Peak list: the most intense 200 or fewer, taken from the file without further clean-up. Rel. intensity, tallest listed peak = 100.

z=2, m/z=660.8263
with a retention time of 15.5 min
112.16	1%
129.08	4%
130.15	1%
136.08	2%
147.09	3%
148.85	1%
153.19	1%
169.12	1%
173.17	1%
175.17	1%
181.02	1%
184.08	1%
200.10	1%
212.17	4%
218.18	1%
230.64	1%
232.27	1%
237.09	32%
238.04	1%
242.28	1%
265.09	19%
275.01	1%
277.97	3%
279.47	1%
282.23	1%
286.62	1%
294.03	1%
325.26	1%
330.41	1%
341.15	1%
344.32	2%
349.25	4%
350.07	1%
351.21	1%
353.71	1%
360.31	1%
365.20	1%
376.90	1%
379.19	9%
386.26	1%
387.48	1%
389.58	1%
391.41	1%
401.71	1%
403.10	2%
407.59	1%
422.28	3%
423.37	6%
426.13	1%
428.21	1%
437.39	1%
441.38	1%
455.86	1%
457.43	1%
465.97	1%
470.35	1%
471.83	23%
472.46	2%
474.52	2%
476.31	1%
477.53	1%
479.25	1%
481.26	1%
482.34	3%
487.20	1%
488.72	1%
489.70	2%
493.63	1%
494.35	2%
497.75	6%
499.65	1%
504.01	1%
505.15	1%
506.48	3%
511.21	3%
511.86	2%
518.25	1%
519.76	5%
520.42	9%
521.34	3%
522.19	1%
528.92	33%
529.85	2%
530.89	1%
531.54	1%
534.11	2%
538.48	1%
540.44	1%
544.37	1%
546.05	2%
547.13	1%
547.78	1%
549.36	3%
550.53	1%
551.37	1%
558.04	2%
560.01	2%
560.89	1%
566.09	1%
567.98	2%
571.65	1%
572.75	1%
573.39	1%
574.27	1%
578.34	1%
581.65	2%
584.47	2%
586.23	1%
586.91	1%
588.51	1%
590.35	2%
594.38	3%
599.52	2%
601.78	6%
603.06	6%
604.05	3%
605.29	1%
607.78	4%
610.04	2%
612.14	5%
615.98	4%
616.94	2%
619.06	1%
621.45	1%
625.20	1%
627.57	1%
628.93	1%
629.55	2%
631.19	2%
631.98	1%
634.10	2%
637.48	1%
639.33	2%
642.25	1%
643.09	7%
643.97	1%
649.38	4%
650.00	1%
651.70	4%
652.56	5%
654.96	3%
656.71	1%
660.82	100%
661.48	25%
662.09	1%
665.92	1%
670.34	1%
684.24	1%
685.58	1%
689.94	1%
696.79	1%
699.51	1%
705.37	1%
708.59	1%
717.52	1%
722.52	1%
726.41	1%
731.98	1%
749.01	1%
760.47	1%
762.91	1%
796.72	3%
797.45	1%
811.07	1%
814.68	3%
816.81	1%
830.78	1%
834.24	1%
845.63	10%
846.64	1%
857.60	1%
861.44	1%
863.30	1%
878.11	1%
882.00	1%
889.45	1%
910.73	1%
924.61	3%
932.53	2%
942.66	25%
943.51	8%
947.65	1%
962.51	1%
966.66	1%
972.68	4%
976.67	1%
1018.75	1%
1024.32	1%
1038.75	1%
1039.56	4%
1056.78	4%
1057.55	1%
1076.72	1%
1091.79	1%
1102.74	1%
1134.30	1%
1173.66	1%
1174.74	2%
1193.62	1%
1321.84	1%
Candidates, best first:
1. TYNPPVKGDSDK, probability 0.99
Modified residues: none; Theoretical neutral mass: 1319.6357 Da; Mass error: +1.7 ppm; Intensity explained: 33%; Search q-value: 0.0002; Stretches of unproven order: T1-Y2, K7-D9, S10-D11
Assigned peaks: 147.09 is y1, 237.09 is a2, 265.09 is b2, 349.25 is y3, 350.07 is y3 13C, 379.19 is b3, 423.37 is y8^2, 471.83 is y9^2, 476.31 is b4, 528.92 is y10^2, 573.39 is b5, 649.38 is y6, 845.63 is y8, 846.64 is y8 13C, 924.61 is y9-H2O, 942.66 is y9, 943.51 is y9 13C, 972.68 is b9, 1056.78 is y10, 1174.74 is b11

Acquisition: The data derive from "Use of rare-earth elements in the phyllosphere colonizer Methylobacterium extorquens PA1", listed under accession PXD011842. This one is from Methylorubrum extorquens PA1. Conditions of this sample: strain: PA1; material: bacterial cells. The digesting enzyme was trypsin. The spectra come from Orbitrap Fusion, and fragmentation was by HCD. Low-resolution MS/MS; allow 0.5 m/z on fragment masses.